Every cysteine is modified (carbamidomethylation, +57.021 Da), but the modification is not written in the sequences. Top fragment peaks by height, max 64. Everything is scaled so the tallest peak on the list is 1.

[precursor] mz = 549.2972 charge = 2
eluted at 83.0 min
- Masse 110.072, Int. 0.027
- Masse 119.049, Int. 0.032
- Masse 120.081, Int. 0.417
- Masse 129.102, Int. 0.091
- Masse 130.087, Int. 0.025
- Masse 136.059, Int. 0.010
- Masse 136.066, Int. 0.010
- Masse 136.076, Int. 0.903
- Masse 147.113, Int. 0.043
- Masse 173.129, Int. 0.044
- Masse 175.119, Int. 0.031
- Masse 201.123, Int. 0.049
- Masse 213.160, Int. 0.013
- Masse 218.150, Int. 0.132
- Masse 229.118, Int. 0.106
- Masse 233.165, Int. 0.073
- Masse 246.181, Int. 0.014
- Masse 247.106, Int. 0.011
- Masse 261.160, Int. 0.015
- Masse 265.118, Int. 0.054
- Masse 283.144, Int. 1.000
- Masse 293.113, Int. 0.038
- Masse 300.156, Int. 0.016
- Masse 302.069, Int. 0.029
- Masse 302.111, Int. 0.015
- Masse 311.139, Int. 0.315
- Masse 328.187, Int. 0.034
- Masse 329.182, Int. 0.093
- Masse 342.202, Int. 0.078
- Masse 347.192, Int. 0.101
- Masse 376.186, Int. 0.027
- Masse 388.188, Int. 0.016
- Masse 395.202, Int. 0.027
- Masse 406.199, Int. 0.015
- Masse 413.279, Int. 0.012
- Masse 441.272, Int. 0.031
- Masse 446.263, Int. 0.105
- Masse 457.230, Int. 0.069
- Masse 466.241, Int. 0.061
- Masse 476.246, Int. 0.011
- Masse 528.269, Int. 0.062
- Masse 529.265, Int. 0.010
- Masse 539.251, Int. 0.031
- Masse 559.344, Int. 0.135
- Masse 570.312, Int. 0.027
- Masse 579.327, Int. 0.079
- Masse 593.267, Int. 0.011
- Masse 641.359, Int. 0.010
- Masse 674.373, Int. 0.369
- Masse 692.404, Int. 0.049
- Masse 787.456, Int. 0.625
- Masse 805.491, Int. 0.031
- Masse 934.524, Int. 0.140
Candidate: YFIDIVEAK [confident]
Modified residues: none | Calculated monoisotopic mass: 1096.5805 Da | Error: -0.6 ppm | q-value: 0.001 | Residues whose order the peaks leave open: none
Peak labels:
- Masse 110.072, Int. 0.027 ?
- Masse 119.049, Int. 0.032 ?
- Masse 120.081, Int. 0.417 F immonium
- Masse 129.102, Int. 0.091 y(1)-H2O
- Masse 130.087, Int. 0.025 y(1)-NH3
- Masse 136.059, Int. 0.010 ?
- Masse 136.066, Int. 0.010 ?
- Masse 136.076, Int. 0.903 Y immonium
- Masse 147.113, Int. 0.043 y(1)
- Masse 173.129, Int. 0.044 ?
- Masse 175.119, Int. 0.031 ?
- Masse 201.123, Int. 0.049 y(2)-NH3
- Masse 213.160, Int. 0.013 IV internal
- Masse 218.150, Int. 0.132 y(2)
- Masse 229.118, Int. 0.106 ID internal
- Masse 233.165, Int. 0.073 FI-CO internal
- Masse 246.181, Int. 0.014 ?
- Masse 247.106, Int. 0.011 ?
- Masse 261.160, Int. 0.015 FI internal
- Masse 265.118, Int. 0.054 ?
- Masse 283.144, Int. 1.000 a(2)
- Masse 293.113, Int. 0.038 ?
- Masse 300.156, Int. 0.016 VEA internal
- Masse 302.069, Int. 0.029 ?
- Masse 302.111, Int. 0.015 ?
- Masse 311.139, Int. 0.315 b(2)
- Masse 328.187, Int. 0.034 DIV internal
- Masse 329.182, Int. 0.093 y(3)-H2O
- Masse 342.202, Int. 0.078 IDI internal
- Masse 347.192, Int. 0.101 y(3)
- Masse 376.186, Int. 0.027 FID internal
- Masse 388.188, Int. 0.016 ?
- Masse 395.202, Int. 0.027 ?
- Masse 406.199, Int. 0.015 ?
- Masse 413.279, Int. 0.012 ?
- Masse 441.272, Int. 0.031 IDIV internal
- Masse 446.263, Int. 0.105 y(4)
- Masse 457.230, Int. 0.069 DIVE internal
- Masse 466.241, Int. 0.061 ?
- Masse 476.246, Int. 0.011 ?
- Masse 528.269, Int. 0.062 ?
- Masse 529.265, Int. 0.010 ?
- Masse 539.251, Int. 0.031 b(4)
- Masse 559.344, Int. 0.135 y(5)
- Masse 570.312, Int. 0.027 ?
- Masse 579.327, Int. 0.079 ?
- Masse 593.267, Int. 0.011 ?
- Masse 641.359, Int. 0.010 ?
- Masse 674.373, Int. 0.369 y(6)
- Masse 692.404, Int. 0.049 ?
- Masse 787.456, Int. 0.625 y(7)
- Masse 805.491, Int. 0.031 ?
- Masse 934.524, Int. 0.140 y(8)

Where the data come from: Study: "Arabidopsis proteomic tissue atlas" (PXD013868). The sample was taken from Arabidopsis thaliana. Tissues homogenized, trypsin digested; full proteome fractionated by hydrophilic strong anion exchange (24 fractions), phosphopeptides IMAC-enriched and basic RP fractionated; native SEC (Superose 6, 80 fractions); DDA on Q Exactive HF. The sample: strain: Columbia-0; genotype: wild type. For digestion, trypsin was used. Setup: Q Exactive HF, HCD.